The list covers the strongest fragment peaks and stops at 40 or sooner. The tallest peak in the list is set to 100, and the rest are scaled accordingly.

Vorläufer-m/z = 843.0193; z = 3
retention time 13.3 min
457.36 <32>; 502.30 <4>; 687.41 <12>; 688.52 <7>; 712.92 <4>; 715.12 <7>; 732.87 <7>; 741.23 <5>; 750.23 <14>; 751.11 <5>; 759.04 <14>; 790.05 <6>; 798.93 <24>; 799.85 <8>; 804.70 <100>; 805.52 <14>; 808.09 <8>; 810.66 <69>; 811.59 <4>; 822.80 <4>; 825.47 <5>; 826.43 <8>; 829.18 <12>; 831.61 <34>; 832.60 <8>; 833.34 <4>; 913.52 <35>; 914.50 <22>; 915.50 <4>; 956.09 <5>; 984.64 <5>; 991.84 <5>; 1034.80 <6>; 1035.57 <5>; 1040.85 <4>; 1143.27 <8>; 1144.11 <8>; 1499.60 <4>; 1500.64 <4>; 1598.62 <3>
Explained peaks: precursor-H3PO4³⁺ (810.66); y8 (913.52); y8²⁺ (457.36); b15-H2O²⁺ (798.93); y8 M+1 (914.50); b15-H3PO4²⁺ (759.04); y6 (687.41); b15²⁺ (808.09); y21²⁺ (1143.27); b7-NH3 (715.12); y19²⁺ (1034.80); y15-H2O²⁺ (825.47); y9 (984.64); y4 (502.30); y13²⁺ (712.92)
Candidate sequences:
* QNSESGEKNEGSES[+79.9663]APEGQAQQR (prob. 0.40)
* QNSESGEKNEGS[+79.9663]ESAPEGQAQQR (prob. 0.35)
* QNSES[+79.9663]GEKNEGSESAPEGQAQQR (prob. 0.10)
Protein match: Y-box-binding protein 1 (YBX1, P67809); Protein's organism: Homo sapiens

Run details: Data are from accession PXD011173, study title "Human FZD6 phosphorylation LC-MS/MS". Taxonomy: Homo sapiens. Anti-GFP pull-down of FZD6-GFP, reduction/alkylation, trypsin digestion, TiO2 phosphopeptide enrichment; nanoAcquity UPLC BEH130 C18, LTQ-Orbitrap Velos, positive mode, top-20 data-dependent CID. Experimental condition: strain: HEK293; material: cells; genotype: overexpression of FZD6-GFP; treatment: WNT-3A conditioned medium; time: 30 min; medium: DMEM with L cell conditioned medium 1:4; extract: anti-GFP pull-down, TiO2 phosphopeptide enrichment. Proteolytic enzyme: trypsin. Instrument: LTQ Orbitrap Velos; fragmentation: CID. Fragment tolerance: 0.5 m/z.